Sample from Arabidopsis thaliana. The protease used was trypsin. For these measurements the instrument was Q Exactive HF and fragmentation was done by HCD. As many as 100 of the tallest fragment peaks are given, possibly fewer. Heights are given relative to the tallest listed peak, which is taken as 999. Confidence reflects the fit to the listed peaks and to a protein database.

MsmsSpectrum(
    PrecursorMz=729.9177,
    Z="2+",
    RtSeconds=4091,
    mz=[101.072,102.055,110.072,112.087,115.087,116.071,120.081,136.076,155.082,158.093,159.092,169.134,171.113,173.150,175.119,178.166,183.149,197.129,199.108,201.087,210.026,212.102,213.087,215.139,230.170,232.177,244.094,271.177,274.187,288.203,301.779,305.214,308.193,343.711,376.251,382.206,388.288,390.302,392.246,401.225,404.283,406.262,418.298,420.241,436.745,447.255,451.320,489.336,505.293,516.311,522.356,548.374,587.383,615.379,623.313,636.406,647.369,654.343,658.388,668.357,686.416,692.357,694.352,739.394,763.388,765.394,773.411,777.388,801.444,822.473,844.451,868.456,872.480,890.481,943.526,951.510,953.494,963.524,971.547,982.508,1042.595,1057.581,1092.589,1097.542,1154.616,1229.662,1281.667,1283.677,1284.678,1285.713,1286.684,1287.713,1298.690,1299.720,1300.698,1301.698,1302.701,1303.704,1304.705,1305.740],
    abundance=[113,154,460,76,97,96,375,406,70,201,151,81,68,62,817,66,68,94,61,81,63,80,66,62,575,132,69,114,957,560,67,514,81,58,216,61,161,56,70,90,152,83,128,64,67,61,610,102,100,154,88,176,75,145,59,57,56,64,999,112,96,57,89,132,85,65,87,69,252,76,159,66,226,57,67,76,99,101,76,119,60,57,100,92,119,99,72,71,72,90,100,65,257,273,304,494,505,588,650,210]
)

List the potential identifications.
1) (tmtpro)-PNVADAVAELR: 99%

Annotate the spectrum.
imm E 102.06, imm R-NH3 112.09, y1-NH3 158.09, y1 175.12, y2-NH3 271.18, y2 288.20, cleaved tag 305.21, b2 516.31, a3 587.38, b3 615.38, y6 658.39, b4 686.42, y7 773.41, b5 801.44, y8 844.45, b6 872.48, y9 943.53, b7 971.55

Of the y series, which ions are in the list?
y1, y2, y6, y7, y8 and y9.

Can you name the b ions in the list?
b2, b3, b4, b5, b6 and b7.

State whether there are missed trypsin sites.
Count: 0.

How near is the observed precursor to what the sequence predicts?
The calculated m/z equals 729.9154; accordingly, the error equals +3.1 ppm.